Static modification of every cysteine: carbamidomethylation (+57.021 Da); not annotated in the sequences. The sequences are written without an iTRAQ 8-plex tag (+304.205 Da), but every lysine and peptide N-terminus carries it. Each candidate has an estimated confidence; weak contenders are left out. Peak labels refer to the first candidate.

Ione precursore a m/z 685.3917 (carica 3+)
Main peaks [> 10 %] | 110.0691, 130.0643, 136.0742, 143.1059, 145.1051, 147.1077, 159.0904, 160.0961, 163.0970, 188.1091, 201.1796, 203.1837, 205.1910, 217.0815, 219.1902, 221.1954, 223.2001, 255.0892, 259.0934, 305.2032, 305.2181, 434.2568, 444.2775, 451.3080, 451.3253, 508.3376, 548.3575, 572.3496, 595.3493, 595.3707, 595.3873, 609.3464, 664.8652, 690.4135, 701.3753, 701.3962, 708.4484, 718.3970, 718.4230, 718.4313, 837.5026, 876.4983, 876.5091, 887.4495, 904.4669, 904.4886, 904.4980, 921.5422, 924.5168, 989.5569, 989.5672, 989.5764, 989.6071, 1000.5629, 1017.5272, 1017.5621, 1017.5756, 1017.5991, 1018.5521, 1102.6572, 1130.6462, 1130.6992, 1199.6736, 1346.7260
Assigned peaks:
451.33	y1
508.34	y2
595.37	y3
708.45	y4
837.50	y5
924.52	y6
718.42	b3
904.50	b4
1017.58	b5
1130.65	b6
609.35	b7^2
1346.73	b8
572.35	b2-NH3
701.40	b3-NH3
1000.56	b5-NH3
1199.67	b7-H2O
664.87	b8-H2O^2
690.41	a3
876.50	a4
989.58	a5
1102.66	a6
159.09	imm W
Candidate peptides:
#1 RQEWLLSELSGK - 99%
Formula: C78[13C]14H152N24[15N]2O26; Monoisotopic mass: 2053.1781 Da; Precursor mass error: -12.1 ppm; Matched intensity: 39%; Cleavages seen: 9 of 11; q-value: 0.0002; Measured neutral mass: 2053.153 Da; Order not shown by the fragments: R1-E3

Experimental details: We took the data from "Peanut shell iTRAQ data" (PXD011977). The biological material was derived from Arachis hypogaea. The sample: run type: fraction series; material: shell; extract: high-pH reversed-phase peptide fraction; itraq channels: mixed treatment conditions. Protein cleavage by trypsin. Instrument of acquisition: TripleTOF 5600.